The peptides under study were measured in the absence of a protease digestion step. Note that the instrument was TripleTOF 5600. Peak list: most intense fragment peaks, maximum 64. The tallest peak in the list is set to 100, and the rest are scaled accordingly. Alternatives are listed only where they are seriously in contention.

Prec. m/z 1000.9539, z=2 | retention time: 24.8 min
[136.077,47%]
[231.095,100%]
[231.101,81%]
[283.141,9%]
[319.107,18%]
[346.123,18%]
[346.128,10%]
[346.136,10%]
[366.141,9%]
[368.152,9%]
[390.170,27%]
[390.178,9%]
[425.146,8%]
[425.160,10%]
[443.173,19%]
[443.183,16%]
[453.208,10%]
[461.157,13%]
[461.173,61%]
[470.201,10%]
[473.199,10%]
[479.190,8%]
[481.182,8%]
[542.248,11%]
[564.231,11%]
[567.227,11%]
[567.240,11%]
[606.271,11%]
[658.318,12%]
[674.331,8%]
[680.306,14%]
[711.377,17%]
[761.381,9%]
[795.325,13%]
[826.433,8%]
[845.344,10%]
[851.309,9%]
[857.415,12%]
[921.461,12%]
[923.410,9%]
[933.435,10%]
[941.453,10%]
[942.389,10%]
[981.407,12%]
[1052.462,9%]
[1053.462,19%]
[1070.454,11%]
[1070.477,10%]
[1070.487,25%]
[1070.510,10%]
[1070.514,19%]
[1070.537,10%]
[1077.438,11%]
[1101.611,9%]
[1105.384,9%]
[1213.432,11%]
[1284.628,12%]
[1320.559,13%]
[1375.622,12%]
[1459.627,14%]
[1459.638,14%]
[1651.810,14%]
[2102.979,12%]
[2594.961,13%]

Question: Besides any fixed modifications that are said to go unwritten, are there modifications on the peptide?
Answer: None to report.

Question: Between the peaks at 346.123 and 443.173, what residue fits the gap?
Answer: Peak-to-peak difference 97.050; matches proline (P), residue mass 97.053.

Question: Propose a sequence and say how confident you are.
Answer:
1. KPEGWLDDEPEYVPDPD: almost certain

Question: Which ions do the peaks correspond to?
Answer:
- 136.077: immonium Y
- 231.095: y2
- 346.123: y3
- 390.170: internal PEY
- 425.160: y4-H2O
- 443.173: y4
- 470.201: internal PEGW
- 542.248: y5
- 711.377: b6
- 826.433: b7
- 923.410: b8-H2O
- 941.453: b8
- 1052.462: b9-H2O
- 1053.462: b9-NH3
- 1070.477: b9
- 1459.638: b12

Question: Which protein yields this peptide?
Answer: Calnexin (CANX, P27824), residues 319 to 335.

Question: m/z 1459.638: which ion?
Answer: The peak at m/z 1459.638 is the ion b12, which here means the first 12 residues (KPEGWLDDEPEY), charge 1+.

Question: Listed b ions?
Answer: b6, b7, b8, b9 and b12.

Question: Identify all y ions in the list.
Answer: y2, y3, y4 and y5.